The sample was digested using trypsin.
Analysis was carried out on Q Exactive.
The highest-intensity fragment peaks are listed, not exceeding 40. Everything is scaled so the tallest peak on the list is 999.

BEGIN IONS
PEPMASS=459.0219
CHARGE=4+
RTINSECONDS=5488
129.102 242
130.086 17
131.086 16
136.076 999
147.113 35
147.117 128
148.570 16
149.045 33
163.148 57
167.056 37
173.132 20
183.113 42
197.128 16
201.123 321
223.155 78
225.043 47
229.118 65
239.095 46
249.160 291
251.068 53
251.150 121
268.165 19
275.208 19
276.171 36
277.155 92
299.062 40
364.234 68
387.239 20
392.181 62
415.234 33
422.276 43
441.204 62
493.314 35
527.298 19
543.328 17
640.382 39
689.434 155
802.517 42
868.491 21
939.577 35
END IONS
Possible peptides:
- YLDLYLIHIPVAFKK	99%
Calculated mass: 1832.0600 Da | Matched intensity: 81% | Neutral mass: 1832.058 Da
What each peak is: 147.11 y1 | 275.21 y2 | 422.28 y3 | 493.31 y4 | 689.43 y6 | 802.52 y7 | 939.58 y8 | 277.16 b2 | 392.18 b3 | 129.10 y1-H2O | 130.09 y1-NH3 | 249.16 a2 | 197.13 internal PV | 201.12 internal LD-CO | 223.16 internal IH-CO | 229.12 internal LD | 251.15 internal IH | 268.17 internal PVA | 276.17 internal FK | 364.23 internal LIH | 415.23 internal PVAF | 527.30 internal YLIH | 543.33 internal PVAFK | 136.08 immonium Y